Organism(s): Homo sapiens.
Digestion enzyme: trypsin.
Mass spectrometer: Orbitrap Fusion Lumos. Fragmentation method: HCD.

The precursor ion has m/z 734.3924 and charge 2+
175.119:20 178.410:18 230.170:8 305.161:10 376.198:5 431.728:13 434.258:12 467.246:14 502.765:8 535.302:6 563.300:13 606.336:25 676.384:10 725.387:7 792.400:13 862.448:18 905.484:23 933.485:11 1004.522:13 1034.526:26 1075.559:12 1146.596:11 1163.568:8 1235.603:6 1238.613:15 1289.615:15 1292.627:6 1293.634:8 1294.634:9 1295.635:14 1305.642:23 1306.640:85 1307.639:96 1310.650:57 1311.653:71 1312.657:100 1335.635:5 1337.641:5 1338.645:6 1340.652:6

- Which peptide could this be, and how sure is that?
  [TMTpro]-EELGEAAAAFR
Confidence: almost certain, 99%

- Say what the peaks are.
  y1 (175.119), y5 (535.302), y6 (606.336), y8 (792.400), y9 (905.484), y10 (1034.526), b1 (434.258), b2 (563.300), b3 (676.384), b5 (862.448), b6 (933.485), b7 (1004.522), b8 (1075.559), b9 (1146.596), y2-NH3 (305.161), y3-NH3 (376.198), prec-H2O++ (725.387)

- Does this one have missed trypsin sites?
  Missed sites: 0.

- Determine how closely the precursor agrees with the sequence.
  m/z (calc) = 734.3918; error = +0.9 ppm.

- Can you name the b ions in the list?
  b1, b2, b3, b5, b6, b7, b8 and b9.

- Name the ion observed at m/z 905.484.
  Peak m/z 905.484 -> y9: the last 9 residues (LGEAAAAFR), charge 1+.